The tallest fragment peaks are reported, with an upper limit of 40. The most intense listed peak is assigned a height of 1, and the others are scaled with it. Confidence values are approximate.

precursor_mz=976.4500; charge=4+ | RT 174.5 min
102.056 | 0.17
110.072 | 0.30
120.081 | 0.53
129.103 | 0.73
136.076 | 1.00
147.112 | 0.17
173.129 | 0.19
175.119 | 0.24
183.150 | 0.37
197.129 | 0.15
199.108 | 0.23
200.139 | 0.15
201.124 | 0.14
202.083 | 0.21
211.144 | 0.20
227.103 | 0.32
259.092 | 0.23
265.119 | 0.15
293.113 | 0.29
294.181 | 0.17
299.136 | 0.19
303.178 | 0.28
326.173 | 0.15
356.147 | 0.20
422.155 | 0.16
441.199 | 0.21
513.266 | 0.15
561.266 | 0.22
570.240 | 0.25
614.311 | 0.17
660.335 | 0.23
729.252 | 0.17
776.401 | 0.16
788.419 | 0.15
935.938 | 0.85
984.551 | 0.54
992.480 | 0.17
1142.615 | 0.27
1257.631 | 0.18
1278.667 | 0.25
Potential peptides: {"SNPLTSSQ[Deamidated]PIDDEIYEELPEEEEDSAPVKVEEQR": "about even, 60%", "SNPLTSSQPIDDEIYEELPEEEEDSAPVKVEEQR with an M+1 precursor": "less likely, 30%"}
Species: Homo sapiens
Neutral mass: 3901.771 Da
Identified fragments (best match): 175.119: y1, 303.178: y2, 561.266: y4, 660.335: y5, 788.419: y6, 984.551: y8, 1142.615: y10, 1257.631: y11, 935.938: y16(2+), 992.480: y17(2+), 202.083: b2, 299.136: b3, 513.266: b5, 183.150: int(PL-CO), 197.129: int(PV), 199.108: int(Q[Deamidated]P-CO), 211.144: int(PL), 227.103: int(Q[Deamidated]P), 259.092: int(EE), 265.119: int(YE-CO), 293.113: int(YE), 326.173: int(PID), 356.147: int(PEE), 422.155: int(YEE), 441.199: int(PIDD), 570.240: int(PIDDE), 102.056: imm(E), 136.076: imm(Y)

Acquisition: Species sampled: Homo sapiens. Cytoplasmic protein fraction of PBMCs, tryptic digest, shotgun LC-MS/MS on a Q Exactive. Note that fragmentation was by HCD.